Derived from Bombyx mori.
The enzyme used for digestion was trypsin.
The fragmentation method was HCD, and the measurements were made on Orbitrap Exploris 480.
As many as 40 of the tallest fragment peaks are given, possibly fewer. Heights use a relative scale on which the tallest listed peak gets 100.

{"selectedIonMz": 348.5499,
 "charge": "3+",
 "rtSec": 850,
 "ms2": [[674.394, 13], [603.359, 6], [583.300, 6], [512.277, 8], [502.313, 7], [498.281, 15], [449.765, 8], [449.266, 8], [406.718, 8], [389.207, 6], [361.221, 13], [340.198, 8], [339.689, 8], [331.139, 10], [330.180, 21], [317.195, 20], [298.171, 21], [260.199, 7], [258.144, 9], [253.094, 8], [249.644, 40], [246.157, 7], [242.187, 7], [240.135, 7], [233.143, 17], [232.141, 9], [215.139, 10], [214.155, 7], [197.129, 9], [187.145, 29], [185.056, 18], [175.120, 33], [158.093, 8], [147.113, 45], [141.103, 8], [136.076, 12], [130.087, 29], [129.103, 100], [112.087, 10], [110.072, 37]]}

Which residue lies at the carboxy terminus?
That is arginine (R).

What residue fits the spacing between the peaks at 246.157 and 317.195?
With a residue mass of 71.037, alanine (A) matches the gap of 71.038.

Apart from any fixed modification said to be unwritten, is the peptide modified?
Yes, this peptide has carbamidomethylation on K6.

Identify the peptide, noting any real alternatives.
KQLATK[Carbamidomethyl]AAR
Certainty: 0.90
Alternative assignments: none found

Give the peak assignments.
- immonium R-17, 112.09
- y_1-17, 158.09
- y_1, 175.12
- b_2-17, 240.14
- y_2, 246.16
- y_3, 317.20
- y_8-18^2, 449.27
- y_8-17^2, 449.77
- y_4, 502.31
- y_5, 603.36
- y_6, 674.39

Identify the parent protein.
Histone H3 (778457, Q2F687), residues 19 to 27 (other genes whose proteins hold it: 3).

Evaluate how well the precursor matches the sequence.
The error is +3.0 ppm relative to the theoretical m/z of 348.5489.

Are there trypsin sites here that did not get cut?
The sequence shows 1: after K1.

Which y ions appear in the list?
y1, y2, y3, y4, y5 and y6.